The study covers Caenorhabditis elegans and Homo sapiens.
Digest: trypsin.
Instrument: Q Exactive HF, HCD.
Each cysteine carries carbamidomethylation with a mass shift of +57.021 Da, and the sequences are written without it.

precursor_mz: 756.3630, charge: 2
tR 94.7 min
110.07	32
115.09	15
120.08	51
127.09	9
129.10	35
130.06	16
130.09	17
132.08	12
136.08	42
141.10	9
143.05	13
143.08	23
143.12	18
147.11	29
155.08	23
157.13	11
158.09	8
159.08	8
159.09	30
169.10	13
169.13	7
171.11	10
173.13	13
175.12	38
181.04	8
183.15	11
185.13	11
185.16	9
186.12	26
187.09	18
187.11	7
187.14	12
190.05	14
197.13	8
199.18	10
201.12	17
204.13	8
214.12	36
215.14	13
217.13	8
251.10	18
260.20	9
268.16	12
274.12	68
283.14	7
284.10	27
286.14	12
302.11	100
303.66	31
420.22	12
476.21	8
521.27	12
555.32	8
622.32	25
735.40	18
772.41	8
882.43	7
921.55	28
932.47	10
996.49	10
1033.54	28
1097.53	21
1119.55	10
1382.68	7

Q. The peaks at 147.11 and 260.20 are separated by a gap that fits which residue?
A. Here the gap is 113.09, a match for leucine or isoleucine (L/I) with its residue mass of 113.08.

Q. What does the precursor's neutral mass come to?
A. 1510.711 Da, i.e. (m/z − 1.00728) × 2.

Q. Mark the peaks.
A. y1 (147.11), y2 (260.20), y3 (420.22), y4 (521.27), y5 (622.32), y6 (735.40), y7 (882.43), y8 (996.49), y9 (1097.53), b2 (302.11), y1-H2O (129.10), y1-NH3 (130.09), b2-H2O (284.10), a2 (274.12), int(ITNM(+15.99)) (476.21), Imm-W (159.09)

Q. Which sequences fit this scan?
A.
#1 DWITNM(+15.99)ITTCLK (prob. 99%)

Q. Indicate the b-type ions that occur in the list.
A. b2.